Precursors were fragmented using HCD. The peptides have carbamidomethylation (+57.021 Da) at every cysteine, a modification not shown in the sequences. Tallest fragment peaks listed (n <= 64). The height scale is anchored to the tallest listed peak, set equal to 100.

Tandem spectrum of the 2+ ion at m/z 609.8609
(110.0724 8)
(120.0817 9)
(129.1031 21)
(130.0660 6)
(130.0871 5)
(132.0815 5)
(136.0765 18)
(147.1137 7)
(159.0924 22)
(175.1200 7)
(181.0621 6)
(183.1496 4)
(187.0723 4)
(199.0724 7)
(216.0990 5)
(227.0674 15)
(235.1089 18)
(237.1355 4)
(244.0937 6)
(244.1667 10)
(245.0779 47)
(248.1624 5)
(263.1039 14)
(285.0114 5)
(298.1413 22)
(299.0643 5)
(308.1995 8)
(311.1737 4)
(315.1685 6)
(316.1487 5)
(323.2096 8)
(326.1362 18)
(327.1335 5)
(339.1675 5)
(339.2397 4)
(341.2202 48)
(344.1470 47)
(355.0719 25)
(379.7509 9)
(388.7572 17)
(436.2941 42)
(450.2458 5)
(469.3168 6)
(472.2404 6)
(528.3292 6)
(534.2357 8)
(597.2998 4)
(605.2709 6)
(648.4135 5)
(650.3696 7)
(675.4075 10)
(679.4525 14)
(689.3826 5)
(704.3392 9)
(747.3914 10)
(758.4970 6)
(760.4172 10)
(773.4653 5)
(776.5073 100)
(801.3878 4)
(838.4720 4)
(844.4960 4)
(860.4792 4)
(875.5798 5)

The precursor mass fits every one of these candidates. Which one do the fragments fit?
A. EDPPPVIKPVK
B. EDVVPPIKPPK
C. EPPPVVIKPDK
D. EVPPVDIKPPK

Chosen: B (EDVVPPIKPPK). Matched b and y ions: 2 for A, 10 for B, 1 for C and 4 for D.

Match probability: 99%
Fragment ions:
- y7, 776.51
- y3, 341.22
- b3, 344.15
- b2, 245.08
- PPIK internal, 436.29
- y1-H2O, 129.10
- b3-H2O, 326.14
- y7++, 388.76
- b2-H2O, 227.07
- y6, 679.45
- y2, 244.17
- PPI internal, 308.20
- y3-H2O, 323.21
- y1, 147.11
- y4, 469.32
- y1-NH3, 130.09
- a3, 316.15
- y8, 875.58
- PIK internal, 339.24